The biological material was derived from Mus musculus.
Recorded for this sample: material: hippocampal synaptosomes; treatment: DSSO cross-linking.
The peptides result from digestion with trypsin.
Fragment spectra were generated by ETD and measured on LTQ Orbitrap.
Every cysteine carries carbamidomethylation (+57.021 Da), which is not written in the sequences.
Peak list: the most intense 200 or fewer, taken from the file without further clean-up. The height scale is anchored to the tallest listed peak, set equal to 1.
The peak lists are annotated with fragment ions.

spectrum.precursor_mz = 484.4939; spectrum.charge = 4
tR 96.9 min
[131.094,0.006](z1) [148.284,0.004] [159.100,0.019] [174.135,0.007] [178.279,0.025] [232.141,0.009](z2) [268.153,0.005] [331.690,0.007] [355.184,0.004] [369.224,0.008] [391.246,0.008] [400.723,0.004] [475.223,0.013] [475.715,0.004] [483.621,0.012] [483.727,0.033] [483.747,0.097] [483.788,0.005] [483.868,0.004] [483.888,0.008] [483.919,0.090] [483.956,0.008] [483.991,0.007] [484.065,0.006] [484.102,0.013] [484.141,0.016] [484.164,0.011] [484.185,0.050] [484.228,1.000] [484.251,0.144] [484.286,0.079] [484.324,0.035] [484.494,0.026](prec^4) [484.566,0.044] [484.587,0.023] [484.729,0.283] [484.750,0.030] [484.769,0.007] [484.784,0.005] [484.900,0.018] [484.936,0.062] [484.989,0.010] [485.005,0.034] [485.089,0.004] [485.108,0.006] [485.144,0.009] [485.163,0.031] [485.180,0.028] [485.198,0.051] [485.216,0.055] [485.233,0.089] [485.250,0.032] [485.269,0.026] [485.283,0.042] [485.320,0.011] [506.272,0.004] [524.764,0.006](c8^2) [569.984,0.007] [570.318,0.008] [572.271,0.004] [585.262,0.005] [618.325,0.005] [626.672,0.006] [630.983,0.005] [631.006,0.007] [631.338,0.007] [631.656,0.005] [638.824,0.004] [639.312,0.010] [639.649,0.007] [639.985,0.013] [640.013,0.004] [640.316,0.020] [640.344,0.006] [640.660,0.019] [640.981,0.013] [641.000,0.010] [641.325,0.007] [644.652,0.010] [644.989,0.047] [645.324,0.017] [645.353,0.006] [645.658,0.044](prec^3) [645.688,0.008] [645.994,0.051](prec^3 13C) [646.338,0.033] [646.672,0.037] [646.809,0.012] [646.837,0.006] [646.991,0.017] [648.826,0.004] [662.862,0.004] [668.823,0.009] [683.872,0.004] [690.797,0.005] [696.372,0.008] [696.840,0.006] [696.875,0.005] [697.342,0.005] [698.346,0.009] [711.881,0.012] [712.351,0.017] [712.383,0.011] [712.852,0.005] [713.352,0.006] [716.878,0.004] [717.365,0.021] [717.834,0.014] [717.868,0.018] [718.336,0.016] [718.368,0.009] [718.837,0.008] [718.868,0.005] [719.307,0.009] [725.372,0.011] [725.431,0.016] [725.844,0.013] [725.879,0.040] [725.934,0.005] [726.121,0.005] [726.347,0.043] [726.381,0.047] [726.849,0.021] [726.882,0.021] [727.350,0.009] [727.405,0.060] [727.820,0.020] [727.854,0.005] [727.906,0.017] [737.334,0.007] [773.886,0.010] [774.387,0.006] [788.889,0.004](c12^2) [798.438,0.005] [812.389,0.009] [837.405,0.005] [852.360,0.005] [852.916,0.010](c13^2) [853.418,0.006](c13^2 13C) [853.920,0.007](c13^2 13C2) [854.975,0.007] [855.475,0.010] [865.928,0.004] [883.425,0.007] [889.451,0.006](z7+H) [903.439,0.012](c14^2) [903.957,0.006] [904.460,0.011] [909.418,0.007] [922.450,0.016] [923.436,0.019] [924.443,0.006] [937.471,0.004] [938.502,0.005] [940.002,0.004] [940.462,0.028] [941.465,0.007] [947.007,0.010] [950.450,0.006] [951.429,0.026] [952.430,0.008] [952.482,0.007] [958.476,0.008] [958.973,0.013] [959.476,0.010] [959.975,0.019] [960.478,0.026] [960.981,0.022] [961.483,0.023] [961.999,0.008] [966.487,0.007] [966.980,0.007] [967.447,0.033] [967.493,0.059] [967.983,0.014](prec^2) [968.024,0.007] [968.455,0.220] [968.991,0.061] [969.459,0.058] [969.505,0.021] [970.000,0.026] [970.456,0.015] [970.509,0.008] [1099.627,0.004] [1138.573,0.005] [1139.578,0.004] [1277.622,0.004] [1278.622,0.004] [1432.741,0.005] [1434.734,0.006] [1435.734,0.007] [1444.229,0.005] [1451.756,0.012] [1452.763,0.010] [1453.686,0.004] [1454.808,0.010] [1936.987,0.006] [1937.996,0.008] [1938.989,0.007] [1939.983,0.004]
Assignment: VENFIHYQFFHPQTK
Conf.: probable, 90%
Formula: C93H127N23O23
Precursor mass error: -0.5 ppm
From protein: Microtubule-actin cross-linking factor 1, isoforms 1/2/3/4 (Macf1, Q9QXZ0)
Protein positions: 2528-2542
Species: Mus musculus
Neutral mass: 1933.946 Da